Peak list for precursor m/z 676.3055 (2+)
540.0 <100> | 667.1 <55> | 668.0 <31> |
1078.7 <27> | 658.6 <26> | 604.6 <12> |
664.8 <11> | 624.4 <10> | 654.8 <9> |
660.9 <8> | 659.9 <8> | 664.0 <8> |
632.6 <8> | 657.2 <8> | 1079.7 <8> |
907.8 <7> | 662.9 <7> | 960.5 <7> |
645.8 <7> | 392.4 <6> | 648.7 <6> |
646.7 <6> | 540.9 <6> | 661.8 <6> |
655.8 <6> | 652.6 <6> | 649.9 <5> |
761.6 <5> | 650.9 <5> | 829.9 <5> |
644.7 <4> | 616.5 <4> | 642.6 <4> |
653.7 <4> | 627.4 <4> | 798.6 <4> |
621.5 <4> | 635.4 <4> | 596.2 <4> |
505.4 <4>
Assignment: GSEPAEM[+15.9949]EISASK, 90%
Calculated monoisotopic mass: 1350.5973 Da | Matched intensity: 48% | Bond coverage: 4 of 12 | Neutral mass: 1350.596 Da | Residues whose order the peaks leave open: G1-S2, P4-E8, S10-K13
Matched peaks:
392.4 y4
505.4 y5
1078.7 y10
540.0 y10^2
604.6 y11^2
960.5 b9
616.5 y6-18
667.1 precursor-18^2
1079.7 y10+i

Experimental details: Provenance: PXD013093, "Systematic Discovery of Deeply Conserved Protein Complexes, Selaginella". The sample is from Selaginella moellendorffii. Peptides were produced with trypsin as the protease. Spectra from Orbitrap Fusion Lumos. MS2 resolution: low (0.5 m/z tolerance).